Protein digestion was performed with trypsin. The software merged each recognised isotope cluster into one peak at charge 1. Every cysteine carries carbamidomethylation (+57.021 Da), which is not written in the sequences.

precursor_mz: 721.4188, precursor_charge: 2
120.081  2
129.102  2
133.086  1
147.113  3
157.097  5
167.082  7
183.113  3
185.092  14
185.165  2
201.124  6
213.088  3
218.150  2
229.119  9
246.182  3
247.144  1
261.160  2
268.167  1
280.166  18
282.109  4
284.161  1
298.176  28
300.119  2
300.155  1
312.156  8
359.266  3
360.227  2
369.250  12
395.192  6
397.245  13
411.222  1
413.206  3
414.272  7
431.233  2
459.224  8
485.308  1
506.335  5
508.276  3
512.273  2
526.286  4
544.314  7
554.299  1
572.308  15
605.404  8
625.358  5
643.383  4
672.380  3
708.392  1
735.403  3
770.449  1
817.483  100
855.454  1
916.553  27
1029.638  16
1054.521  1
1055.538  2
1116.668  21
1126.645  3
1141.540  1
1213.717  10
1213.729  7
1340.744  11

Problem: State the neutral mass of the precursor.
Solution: 1440.823 Da [(m/z − 1.00728) × 2].

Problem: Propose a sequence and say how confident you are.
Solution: LDPSLVPDVFLVK, secure, 99%

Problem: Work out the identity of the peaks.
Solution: 147.113 y_1, 246.182 y_2, 359.266 y_3, 506.335 y_4, 605.404 y_5, 817.483 y_7, 916.553 y_8, 1029.638 y_9, 1116.668 y_10, 1213.717 y_11, 229.119 b_2, 413.206 b_4, 526.286 b_5, 625.358 b_6, 129.102 y_1-H2O, 395.192 b_4-H2O, 508.276 b_5-H2O, 201.124 a_2, 298.176 a_3, 157.097 int. PS-CO, 167.082 int. PS-H2O, 185.092 int. PS, 213.088 int. DP, 247.144 int. VF, 261.160 int. FL, 282.109 int. DPS-H2O, 300.119 int. DPS, 312.156 int. VPD, 360.227 int. VFL, 397.245 int. PSLV, 411.222 int. VPDV, 459.224 int. PDVF, 572.308 int. PDVFL, 120.081 Imm-F

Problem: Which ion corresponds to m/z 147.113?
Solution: For m/z 147.113, the assignment is y_1: the last residue (K), charge 1+.

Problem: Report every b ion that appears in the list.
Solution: b2, b4, b5 and b6.